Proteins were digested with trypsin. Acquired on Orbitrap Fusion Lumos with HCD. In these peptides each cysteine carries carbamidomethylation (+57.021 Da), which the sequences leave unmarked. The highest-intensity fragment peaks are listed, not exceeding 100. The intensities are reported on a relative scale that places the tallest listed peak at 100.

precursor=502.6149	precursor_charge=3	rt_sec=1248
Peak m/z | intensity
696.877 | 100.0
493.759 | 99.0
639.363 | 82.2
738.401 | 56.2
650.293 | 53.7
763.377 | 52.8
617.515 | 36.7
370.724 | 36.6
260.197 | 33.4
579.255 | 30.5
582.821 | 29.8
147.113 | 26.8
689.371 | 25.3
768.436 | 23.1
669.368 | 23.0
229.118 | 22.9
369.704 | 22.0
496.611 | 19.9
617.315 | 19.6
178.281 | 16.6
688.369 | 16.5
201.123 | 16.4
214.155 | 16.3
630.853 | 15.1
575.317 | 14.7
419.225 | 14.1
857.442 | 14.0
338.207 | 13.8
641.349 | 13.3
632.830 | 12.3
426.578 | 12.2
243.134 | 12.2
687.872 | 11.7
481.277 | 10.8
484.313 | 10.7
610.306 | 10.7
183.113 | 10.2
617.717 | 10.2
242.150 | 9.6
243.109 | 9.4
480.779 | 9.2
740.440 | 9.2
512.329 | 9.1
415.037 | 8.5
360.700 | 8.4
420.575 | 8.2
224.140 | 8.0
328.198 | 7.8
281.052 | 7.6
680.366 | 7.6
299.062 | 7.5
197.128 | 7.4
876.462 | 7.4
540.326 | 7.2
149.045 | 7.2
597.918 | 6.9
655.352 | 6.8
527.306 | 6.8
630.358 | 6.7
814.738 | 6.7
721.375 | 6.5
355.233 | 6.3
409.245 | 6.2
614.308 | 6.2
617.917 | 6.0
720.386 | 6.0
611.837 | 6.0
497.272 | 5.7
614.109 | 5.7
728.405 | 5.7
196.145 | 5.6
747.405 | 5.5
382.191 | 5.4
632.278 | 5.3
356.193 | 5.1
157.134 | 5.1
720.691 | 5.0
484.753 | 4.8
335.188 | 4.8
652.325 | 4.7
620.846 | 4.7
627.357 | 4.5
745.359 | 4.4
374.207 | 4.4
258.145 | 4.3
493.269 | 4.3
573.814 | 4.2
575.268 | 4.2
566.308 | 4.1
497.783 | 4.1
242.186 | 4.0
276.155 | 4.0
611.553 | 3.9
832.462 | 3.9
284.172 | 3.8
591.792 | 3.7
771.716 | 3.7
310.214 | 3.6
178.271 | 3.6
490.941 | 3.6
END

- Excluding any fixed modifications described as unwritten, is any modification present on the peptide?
  The answer is no.

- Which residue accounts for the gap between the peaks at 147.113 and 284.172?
  The separation is 137.059, consistent with histidine (H) at residue mass 137.059.

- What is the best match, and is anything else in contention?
  LDLGRNVPNSRHK
Conf.: confident

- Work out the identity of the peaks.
  696.877 [y12^2+], 639.363 [y11^2+], 738.401 [y6], 582.821 [y10^2+], 147.113 [y1], 768.436 [b7], 669.368 [b6], 229.118 [b2], 369.704 [y6^2+], 496.611 [precursor-H2O^3+], 688.369 [y12-NH3^2+], 201.123 [a2], 630.853 [y11-NH3^2+], 641.349 [y5], 426.578 [y11^3+], 687.872 [y12-H2O^2+], 740.440 [a7], 360.700 [y6-H2O^2+], 680.366 [b12^2+], 527.306 [y4], 630.358 [y11-H2O^2+], 721.375 [y6-NH3], 720.386 [y6-H2O], 611.837 [b11^2+], 335.188 [b6^2+], 573.814 [y10-H2O^2+], 284.172 [y2]